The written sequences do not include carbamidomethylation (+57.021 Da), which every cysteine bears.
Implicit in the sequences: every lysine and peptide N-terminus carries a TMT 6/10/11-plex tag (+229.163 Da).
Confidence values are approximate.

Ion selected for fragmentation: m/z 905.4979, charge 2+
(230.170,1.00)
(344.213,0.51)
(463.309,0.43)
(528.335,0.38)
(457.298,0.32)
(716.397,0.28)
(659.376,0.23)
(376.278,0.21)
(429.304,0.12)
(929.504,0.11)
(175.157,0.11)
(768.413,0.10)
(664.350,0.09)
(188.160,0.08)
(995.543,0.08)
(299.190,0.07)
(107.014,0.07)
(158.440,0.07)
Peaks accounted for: 230.170: tag ion | 344.213: b1 | 376.278: y1 | 429.304: a2 | 457.298: b2 | 463.309: y2 | 528.335: b3 | 659.376: b4 | 664.350: y4-NH3 | 716.397: b5 | 768.413: y5 | 929.504: b7 | 995.543: y7
Assignment: NLAMGVNLSSMSK
Probability: 99%
Other candidates: n/a
Modified residues: only the fixed ones
Calculated monoisotopic mass: 1808.9894 Da
Mass error: -4.5 ppm
Bonds covered: 10 of 12
Protein: Proliferating cell nuclear antigen (pcna, Q9PTP1)
Residues: 65-77
Observed mass: 1808.981 Da

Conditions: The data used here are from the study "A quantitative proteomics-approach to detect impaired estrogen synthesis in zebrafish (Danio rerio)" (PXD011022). The sample originates from Danio rerio. Zebrafish were exposed for 21 days to the aromatase inhibitor fadrozole at 0, 0.1, 1 and 10 µg/L in a fish short-term reproduction assay to link aromatase inhibition with reproductive effects. Liver and gonad proteomes of each sex were quantified by TMT-6plex, with the dose groups and replicates pooled into one multiplexed run per tissue. Recorded for this sample: material: testis; time: 21 days exposure. Protease for the digest: trypsin. Instrument of acquisition: Q Exactive.